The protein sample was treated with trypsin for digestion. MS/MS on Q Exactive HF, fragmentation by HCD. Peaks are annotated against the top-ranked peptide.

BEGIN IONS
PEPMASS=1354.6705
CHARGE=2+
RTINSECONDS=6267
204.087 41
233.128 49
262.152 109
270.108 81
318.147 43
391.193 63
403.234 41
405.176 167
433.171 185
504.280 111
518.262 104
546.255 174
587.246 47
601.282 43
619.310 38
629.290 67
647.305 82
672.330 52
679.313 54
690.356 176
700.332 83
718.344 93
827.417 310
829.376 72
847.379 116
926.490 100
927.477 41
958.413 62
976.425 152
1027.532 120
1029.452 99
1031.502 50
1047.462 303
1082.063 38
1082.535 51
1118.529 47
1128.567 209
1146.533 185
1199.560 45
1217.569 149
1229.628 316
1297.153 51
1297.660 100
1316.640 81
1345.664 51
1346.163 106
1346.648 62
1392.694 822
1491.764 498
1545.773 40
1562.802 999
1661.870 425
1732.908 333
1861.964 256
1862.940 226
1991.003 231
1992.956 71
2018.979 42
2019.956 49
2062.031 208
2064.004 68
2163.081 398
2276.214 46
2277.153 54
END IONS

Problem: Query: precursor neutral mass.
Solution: Using (m/z − 1.00728) × 2, the mass is 2707.326 Da.

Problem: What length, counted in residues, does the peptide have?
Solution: It has 24 residues.

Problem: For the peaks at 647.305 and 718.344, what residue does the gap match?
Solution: A residue mass of 71.037, that of alanine (A), matches the observed gap of 71.039.

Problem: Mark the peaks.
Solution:
262.15	y2
391.19	y3
504.28	y4
690.36	y5
827.42	y6
926.49	y7
1027.53	y8
1128.57	y9
1229.63	y10
1392.69	y11
1491.76	y12
1562.80	y13
1661.87	y14
1732.91	y15
1861.96	y16
1991.00	y17
2062.03	y18
2163.08	y19
1297.15	y23++
270.11	b3
433.17	b4
546.26	b5
647.31	b6
718.34	b7
847.38	b8
976.43	b9
1047.46	b10
1146.53	b11
1217.57	b12
1316.64	b13
2018.98	b19
1545.77	y13-NH3
629.29	b6-H2O
700.33	b7-H2O
829.38	b8-H2O
958.41	b9-H2O
1029.45	b10-H2O
1199.56	b12-H2O
405.18	a4
518.26	a5
619.31	a6
1345.66	parent-H2O++
1346.16	parent-NH3++
318.15	int. GPY
1297.66	y23++ 13C

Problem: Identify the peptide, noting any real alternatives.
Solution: DGPYITAEEAVAVYTTTVHWLESR, probability 99%